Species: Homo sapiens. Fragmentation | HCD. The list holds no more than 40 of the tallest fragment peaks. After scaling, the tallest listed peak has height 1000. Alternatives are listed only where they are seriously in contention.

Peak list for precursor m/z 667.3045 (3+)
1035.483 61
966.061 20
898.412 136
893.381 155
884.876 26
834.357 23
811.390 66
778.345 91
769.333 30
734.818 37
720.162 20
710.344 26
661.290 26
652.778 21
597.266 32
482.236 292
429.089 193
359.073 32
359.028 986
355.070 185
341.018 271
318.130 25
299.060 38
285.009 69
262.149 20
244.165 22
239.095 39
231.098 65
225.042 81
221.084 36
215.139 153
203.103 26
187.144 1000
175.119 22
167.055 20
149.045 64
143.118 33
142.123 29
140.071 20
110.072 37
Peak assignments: H immonium 110.072 | y1 175.119 | a2 187.144 | int. TE-CO 203.103 | b2 215.139 | int. TE 231.098 | y2 262.149 | int. TES 318.130 | y4 482.236 | y5 597.266 | y12-NH3(2+) 652.778 | y12(2+) 661.290 | y6 710.344 | y13(2+) 734.818 | y14-H2O(2+) 769.333 | y14(2+) 778.345 | y7 811.390 | y15-NH3(2+) 834.357 | y16-NH3(2+) 884.876 | y16(2+) 893.381 | y8 898.412 | y9 1035.483
ID: TITESFGNDHSTLDGYSR (prob. 99%)
Modifications: none; Elemental formula: C84H126N24O33; Calculated monoisotopic mass: 1998.8919 Da; Error: -0.1 ppm; Backbone bonds with an ion: 12 of 17; Protein match: Dickkopf-related protein 1 (DKK1, O94907); Protein positions: 153-170; Protein's organism: Homo sapiens; Observed mass: 1998.892 Da; Order not fixed by the main ion series: T1-I2, T3-E4, G7-D9, G15-Y16